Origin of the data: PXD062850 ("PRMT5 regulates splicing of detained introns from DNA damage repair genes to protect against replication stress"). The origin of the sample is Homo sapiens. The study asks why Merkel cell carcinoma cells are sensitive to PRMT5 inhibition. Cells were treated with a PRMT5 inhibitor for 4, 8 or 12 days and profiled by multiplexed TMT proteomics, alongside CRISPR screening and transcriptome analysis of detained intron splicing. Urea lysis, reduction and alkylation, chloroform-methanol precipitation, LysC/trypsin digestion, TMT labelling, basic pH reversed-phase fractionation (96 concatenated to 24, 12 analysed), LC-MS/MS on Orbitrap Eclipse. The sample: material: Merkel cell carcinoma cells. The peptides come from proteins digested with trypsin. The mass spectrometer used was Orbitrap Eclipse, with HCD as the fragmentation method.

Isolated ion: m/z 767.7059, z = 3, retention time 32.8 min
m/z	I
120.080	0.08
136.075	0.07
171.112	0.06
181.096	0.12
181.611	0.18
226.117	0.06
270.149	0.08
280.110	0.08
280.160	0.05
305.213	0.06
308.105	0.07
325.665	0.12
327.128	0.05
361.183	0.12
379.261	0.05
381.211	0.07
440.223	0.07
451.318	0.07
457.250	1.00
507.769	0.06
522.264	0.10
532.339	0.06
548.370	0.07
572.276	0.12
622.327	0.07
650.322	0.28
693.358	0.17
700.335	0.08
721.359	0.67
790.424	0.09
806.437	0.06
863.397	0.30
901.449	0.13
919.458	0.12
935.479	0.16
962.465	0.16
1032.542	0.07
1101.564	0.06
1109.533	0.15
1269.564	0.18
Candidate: (+304.21)-GC(+57.02)QAPTIC(+57.02)FVYQDPQGR, probability 99%
Modifications: a TMTpro tag on the N-terminus, carbamidomethylation on C2 and carbamidomethylation on C8
Chemical formula: C93[13C]7H154N26[15N]2O30S2
Calculated monoisotopic mass: 2300.1003 Da
Mass error: -1.9 ppm
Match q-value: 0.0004
Protein: DNA damage-binding protein 1 (DDB1, Q16531)
Location: 172-188
Organism: Homo sapiens
Neutral mass: 2300.096 Da
Peptide ends: one end was not made by the enzyme
Assigned peaks:
120.080 imm(F)
136.075 imm(Y)
226.117 PQ internal
280.110 C(+57.02)F-CO internal
305.213 intact tag
308.105 C(+57.02)F internal
440.223 y(4)-NH3
457.250 y(4)
522.264 b(2)
572.276 y(5)
622.327 a(3)
650.322 b(3)
700.335 y(6)
721.359 b(4)
863.397 y(7)
901.449 b(6)-H2O
919.458 b(6)
962.465 y(8)
1032.542 b(7)
1109.533 y(9)
1269.564 y(10)